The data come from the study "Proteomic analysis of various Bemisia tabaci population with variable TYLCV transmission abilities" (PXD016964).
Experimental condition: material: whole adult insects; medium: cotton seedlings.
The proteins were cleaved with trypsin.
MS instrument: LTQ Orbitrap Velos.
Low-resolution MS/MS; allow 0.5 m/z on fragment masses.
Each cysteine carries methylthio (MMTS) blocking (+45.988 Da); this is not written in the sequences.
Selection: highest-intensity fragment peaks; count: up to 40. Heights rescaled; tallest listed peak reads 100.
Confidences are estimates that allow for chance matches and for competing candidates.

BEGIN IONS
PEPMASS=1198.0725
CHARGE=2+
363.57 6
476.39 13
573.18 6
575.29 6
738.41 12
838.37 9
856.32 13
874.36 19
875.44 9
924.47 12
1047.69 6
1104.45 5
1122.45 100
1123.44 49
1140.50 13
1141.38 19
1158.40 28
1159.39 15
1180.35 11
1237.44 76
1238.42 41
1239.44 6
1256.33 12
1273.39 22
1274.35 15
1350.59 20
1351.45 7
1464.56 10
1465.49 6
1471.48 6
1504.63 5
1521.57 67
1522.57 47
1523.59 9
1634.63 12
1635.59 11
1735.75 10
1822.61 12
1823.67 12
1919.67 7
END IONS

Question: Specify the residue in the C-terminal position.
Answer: Arginine, i.e. R.

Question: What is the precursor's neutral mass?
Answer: The expression (m/z − 1.00728) × 2 evaluates to 2394.130 Da.

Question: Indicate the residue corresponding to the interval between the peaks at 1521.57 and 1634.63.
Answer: That is a gap of 113.06, so it matches leucine or isoleucine (L/I) (residue mass 113.08).

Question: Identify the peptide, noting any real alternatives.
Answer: DWGDVSTLGNLDPTGEYVISTR (prob. 0.99)

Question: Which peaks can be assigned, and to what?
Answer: 476.39 y4, 575.29 y5 +V, 738.41 y6 +Y, 924.47 y8 +GE, 1122.45 y10 +PT, 1237.44 y11 +D, 1350.59 y12 +L, 1464.56 y13 +N, 1521.57 y14 +G, 1634.63 y15 +L, 1735.75 y16 +T, 1822.61 y17 +S, 1047.69 y20++ +GDV, 573.18 b5, 874.36 b8 +STL, 1158.40 b11 +GNL, 1273.39 b12 +D, 1471.48 b14 +PT, 1919.67 b18, 1104.45 y10-H2O, 1504.63 y14-NH3, 856.32 b8-H2O, 1141.38 b11-NH3, 1256.33 b12-NH3, 1140.50 y21++ or b11-H2O, 875.44 b8 13C, 1123.44 y10 13C, 1159.39 b11 13C, 1238.42 y11 13C, 1274.35 b12 13C, 1351.45 y12 13C, 1465.49 y13 13C, 1522.57 y14 13C, 1635.59 y15 13C, 1823.67 y17 13C

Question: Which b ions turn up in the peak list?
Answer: b5, b8, b11, b12, b14 and b18.

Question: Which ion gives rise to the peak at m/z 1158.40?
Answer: You are looking at b11 at m/z 1158.40, which corresponds to the first 11 residues (DWGDVSTLGNL), charge 1+.

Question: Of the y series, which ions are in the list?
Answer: y4, y5, y6, y8, y10, y11, y12, y13, y14, y15, y16, y17 and y20.

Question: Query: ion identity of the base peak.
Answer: The peak at m/z 1122.45 is the ion y10, which here means the last 10 residues (PTGEYVISTR), charge 1+.